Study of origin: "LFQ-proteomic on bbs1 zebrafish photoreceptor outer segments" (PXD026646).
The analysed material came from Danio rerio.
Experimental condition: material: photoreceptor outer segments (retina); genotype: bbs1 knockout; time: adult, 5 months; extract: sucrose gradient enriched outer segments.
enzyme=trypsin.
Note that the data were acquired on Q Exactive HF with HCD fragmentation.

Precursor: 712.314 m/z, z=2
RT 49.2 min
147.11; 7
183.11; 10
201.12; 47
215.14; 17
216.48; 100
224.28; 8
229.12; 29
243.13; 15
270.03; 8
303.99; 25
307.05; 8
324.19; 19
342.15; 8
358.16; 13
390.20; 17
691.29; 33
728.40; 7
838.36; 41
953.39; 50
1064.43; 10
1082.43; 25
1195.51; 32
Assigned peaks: y1 147.11, a2 201.12, internal-LE-CO 215.14, b2 229.12, internal-LE 243.13, b3-H2O 324.19, internal-LED 358.16, y3 390.20, y6 691.29, y7 838.36, y8 953.39, y9-H2O 1064.43, y9 1082.43, y10 1195.51
Candidates:
  EVLEDFGEDNEK (confidence 0.99)
Molecular formula: C60H90N14O26 | Calculated monoisotopic mass: 1422.6151 Da | Explained intensity: 67% | Bonds covered: 7 of 11 | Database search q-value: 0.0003 | Source protein: Dynamin-like GTPase OPA1, mitochondrial (opa1, Q5U3A7) | Protein's organism: Danio rerio | Order not shown by the fragments: E1-V2, G7-D9, N10-E11